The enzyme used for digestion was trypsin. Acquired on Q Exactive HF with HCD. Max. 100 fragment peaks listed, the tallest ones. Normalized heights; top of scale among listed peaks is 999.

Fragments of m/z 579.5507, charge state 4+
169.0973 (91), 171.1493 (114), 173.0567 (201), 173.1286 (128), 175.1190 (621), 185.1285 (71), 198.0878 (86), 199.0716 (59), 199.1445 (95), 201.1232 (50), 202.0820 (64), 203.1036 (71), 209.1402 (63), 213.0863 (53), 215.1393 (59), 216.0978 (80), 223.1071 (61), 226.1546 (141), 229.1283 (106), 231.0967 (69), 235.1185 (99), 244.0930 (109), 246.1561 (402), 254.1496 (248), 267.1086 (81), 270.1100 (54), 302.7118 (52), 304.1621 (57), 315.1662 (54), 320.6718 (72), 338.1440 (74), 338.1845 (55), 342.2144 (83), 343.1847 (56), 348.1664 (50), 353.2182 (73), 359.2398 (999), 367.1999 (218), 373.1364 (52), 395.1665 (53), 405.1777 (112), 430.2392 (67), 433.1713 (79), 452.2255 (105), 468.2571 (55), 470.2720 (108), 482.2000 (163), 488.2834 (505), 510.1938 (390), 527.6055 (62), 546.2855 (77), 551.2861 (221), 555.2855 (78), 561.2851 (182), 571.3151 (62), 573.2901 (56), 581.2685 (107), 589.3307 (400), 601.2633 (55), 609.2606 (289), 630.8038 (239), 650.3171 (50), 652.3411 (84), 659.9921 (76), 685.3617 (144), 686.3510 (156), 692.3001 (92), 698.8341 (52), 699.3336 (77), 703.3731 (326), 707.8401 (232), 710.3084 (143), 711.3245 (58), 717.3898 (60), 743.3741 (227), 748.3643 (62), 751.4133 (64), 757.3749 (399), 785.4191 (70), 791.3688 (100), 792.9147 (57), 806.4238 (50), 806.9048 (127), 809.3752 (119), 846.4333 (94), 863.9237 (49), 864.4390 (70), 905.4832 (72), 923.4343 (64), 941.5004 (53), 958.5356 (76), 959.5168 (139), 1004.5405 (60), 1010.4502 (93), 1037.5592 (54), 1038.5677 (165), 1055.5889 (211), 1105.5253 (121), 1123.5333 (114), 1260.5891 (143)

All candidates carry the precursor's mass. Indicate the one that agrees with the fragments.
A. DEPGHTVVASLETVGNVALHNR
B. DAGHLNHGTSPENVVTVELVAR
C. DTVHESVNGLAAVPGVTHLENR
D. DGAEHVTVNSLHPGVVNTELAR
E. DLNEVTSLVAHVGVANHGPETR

Answer: D
How many b and y ions does each candidate match? 1 for A, 3 for B, 3 for C, 24 for D and 1 for E.

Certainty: almost certain
Fragment assignments:
171.1493	int(VV-CO)
173.0567	b(2)
173.1286	int(VT-CO)
175.1190	y(1)
185.1285	int(LA)
199.1445	int(VV)
201.1232	int(VT)
202.0820	int(NS)
203.1036	int(TE-CO)
213.0863	int(TE-H2O)
216.0978	a(3)
229.1283	y(2)-NH3
231.0967	int(TE)
235.1185	int(HP)
244.0930	b(3)
246.1561	y(2)
254.1496	int(PGV)
267.1086	int(EH)
315.1662	int(TVN)
338.1440	int(AEH)
338.1845	int(HVT)
342.2144	y(3)-NH3
343.1847	y(6)-H2O++
353.2182	int(PGVV)
359.2398	y(3)
373.1364	b(4)
395.1665	int(GAEH)
452.2255	int(NSLH)
470.2720	y(4)-H2O
482.2000	a(5)
488.2834	y(4)
510.1938	b(5)
571.3151	y(5)-H2O
581.2685	a(6)
589.3307	y(5)
609.2606	b(6)
630.8038	b(12)++
685.3617	y(6)-H2O
686.3510	y(6)-NH3
692.3001	b(7)-H2O
698.8341	b(14)-H2O++
699.3336	b(14)-NH3++
703.3731	y(6)
707.8401	b(14)++
710.3084	b(7)
748.3643	b(15)-H2O++
757.3749	b(15)++
785.4191	y(7)-NH3
791.3688	b(8)-H2O
806.9048	b(16)++
809.3752	b(8)
863.9237	b(17)++
923.4343	b(9)
941.5004	y(9)-NH3
958.5356	y(9)
1010.4502	b(10)
1037.5592	y(10)-H2O
1038.5677	y(10)-NH3
1055.5889	y(10)
1105.5253	b(11)-H2O
1123.5333	b(11)
1260.5891	b(12)